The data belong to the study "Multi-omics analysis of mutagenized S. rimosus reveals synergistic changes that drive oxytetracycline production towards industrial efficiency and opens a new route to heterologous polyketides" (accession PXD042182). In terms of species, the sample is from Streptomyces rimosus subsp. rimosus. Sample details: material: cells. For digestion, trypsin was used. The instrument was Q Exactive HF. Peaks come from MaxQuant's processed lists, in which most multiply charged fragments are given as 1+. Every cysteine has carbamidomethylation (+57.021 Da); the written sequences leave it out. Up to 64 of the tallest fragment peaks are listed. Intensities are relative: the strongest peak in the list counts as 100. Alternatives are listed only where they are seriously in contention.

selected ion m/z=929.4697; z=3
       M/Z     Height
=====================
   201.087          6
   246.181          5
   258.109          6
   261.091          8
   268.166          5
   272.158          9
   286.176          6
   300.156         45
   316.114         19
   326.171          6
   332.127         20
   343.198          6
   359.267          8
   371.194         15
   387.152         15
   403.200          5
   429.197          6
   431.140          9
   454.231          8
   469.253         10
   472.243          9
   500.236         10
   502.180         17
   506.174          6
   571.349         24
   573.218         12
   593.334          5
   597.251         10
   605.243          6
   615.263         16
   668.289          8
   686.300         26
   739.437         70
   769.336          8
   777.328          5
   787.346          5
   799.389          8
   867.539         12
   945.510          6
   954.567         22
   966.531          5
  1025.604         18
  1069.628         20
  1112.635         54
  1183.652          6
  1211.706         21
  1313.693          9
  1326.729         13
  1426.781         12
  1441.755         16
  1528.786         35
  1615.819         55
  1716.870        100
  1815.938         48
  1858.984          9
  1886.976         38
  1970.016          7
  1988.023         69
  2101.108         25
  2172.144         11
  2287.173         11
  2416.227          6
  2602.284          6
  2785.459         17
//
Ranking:
1) ALDAEDAITAVTSSDDVSASKPAPDLVK, probability 99%
Mods: none
Elemental formula: C118H196N30O47
Theoretical neutral mass: 2785.3869 Da
Precursor error: +0.1 ppm
Explained intensity: 81%
Bond coverage: 23 of 27
Neutral mass: 2785.387 Da
Residues whose order the peaks leave open: A1-L2, P22-A23, P24-D25, V27-K28
Peak annotations:
  201.087 int AE
  246.181 y2
  272.158 a3
  286.176 y5^2+
  300.156 b3
  316.114 int DAE
  326.171 int PDL
  343.198 a4
  359.267 y3
  371.194 b4
  387.152 int AEDA
  429.197 int LDAE
  431.140 int DAED
  472.243 a5
  500.236 b5
  571.349 y5
  593.334 int PAPDLV
  597.251 b6-18
  615.263 b6
  668.289 b7-18
  686.300 b7
  739.437 y7
  799.389 b8
  867.539 y8
  954.567 y9
  1025.604 y10
  1112.635 y11
  1211.706 y12
  1326.729 y13
  1441.755 y14
  1528.786 y15
  1615.819 y16
  1716.870 y17
  1815.938 y18
  1886.976 y19
  1970.016 y20-18
  1988.023 y20
  2101.108 y21
  2172.144 y22
  2287.173 y23
  2416.227 y24
  2602.284 y26